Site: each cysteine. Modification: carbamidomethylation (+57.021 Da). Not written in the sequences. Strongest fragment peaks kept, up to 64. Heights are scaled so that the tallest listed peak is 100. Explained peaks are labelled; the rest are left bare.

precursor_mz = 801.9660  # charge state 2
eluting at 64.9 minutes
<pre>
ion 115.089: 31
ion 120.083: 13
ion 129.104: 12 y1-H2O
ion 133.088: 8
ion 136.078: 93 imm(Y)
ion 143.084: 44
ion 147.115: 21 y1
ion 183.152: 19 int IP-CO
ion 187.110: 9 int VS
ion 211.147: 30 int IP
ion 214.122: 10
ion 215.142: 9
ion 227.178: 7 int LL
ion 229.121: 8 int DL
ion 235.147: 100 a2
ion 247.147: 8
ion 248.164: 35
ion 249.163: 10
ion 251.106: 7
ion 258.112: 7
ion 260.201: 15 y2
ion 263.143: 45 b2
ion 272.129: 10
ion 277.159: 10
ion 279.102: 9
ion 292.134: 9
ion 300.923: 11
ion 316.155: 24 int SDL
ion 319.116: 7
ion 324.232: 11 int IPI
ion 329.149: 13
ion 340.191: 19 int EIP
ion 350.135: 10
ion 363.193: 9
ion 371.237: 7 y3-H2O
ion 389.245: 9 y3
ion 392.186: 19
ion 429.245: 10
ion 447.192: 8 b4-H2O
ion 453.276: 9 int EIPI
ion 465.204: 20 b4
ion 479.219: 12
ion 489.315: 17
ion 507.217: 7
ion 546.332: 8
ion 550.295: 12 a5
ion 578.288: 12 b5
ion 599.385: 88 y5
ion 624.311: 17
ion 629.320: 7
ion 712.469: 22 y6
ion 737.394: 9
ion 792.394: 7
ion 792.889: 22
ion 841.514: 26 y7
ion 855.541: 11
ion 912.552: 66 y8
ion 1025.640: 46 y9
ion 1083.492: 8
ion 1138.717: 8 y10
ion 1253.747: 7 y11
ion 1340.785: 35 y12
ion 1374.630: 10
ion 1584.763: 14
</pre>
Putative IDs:
1. YVSDLLAEIPIELK | 99%
Modified residues: none; Precursor error: +16.1 ppm; Cleavages seen: 11 of 13; Protein match: Deoxyribodipyrimidine photo-lyase (CKN69_08580, A0A7Z8CZ13); Location: 191-204; Species: Carnobacterium divergens; Order not fixed by the main ion series: Y1-V2, P10-I11

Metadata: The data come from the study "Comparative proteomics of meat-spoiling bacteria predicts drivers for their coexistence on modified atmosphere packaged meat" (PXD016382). Experimental condition: material: bacterial cells; medium: meat simulation medium; time: exponential growth phase. enzyme=trypsin. Instrument: Q Exactive HF-X (fragmentation by HCD).